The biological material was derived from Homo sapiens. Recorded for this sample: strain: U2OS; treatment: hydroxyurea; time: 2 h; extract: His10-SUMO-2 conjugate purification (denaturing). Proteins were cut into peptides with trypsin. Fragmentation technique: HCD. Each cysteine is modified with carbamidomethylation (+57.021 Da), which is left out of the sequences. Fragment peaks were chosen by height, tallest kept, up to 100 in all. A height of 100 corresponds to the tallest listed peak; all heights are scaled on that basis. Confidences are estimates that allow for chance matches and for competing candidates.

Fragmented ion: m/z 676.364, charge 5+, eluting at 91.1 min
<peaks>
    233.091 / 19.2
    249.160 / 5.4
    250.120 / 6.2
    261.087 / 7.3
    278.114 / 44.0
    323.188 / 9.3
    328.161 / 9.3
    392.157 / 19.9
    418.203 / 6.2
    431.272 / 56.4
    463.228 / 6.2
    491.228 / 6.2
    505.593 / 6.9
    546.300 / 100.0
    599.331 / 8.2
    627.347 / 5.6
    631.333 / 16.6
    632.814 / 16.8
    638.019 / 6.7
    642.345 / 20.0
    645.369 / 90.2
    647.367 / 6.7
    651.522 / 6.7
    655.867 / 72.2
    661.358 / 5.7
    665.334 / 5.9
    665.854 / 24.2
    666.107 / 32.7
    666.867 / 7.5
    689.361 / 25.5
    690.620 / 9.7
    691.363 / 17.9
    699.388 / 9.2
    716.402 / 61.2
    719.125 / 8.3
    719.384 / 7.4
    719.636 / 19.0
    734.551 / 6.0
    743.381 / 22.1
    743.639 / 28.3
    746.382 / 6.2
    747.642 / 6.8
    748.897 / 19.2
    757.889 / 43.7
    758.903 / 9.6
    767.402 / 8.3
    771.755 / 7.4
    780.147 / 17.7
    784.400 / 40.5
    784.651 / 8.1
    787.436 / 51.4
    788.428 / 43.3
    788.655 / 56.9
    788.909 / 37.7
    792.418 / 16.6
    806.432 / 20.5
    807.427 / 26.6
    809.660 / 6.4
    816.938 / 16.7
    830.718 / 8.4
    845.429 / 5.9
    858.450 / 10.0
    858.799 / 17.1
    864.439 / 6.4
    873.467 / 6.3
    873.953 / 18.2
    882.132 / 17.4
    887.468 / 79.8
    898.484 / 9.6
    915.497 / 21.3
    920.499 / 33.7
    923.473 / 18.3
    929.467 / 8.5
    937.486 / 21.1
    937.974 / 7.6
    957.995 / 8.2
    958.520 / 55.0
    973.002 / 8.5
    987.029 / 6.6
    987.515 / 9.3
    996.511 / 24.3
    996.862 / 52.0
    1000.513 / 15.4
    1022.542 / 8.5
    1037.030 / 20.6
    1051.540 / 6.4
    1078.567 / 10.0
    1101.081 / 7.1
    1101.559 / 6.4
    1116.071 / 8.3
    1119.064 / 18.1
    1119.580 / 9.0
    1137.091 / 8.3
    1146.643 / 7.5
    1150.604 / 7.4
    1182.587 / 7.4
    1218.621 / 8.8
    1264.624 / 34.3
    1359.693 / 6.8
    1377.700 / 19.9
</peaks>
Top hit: LLYNNVSNFGRLASTLVHLGEYQAAVDGARK with an M+1 precursor
Probability: 75%
Could also be: LLYN[+0.9840]NVSNFGRLASTLVHLGEYQAAVDGARK - 5%
Either deamidation, or the instrument picked a heavier isotope.
Matched peaks (top candidate):
m/z 250.120: internal-YN-CO
m/z 278.114: internal-YN
m/z 323.188: y6(2+)
m/z 328.161: internal-NNV
m/z 392.157: internal-YNN
m/z 431.272: y4
m/z 491.228: internal-YNNV
m/z 505.593: y14(3+)
m/z 546.300: y5
m/z 627.347: y6-H2O
m/z 632.814: y12(2+)
m/z 645.369: y6
m/z 689.361: y13(2+)
m/z 699.388: b6-H2O
m/z 716.402: y7
m/z 748.897: y14-H2O(2+)
m/z 757.889: y14(2+)
m/z 787.436: y8
m/z 807.427: y15(2+)
m/z 816.938: b15-H2O(2+)
m/z 858.450: y24(3+)
m/z 873.467: b16-H2O(2+)
m/z 873.953: b16-NH3(2+)
m/z 887.468: y25(3+)
m/z 898.484: y9-NH3
m/z 915.497: y9
m/z 920.499: y26(3+)
m/z 957.995: y18(2+)
m/z 958.520: y27(3+)
m/z 996.511: y28(3+)
m/z 1078.567: y10
m/z 1264.624: y12
m/z 1359.693: y13-H2O
m/z 1377.700: y13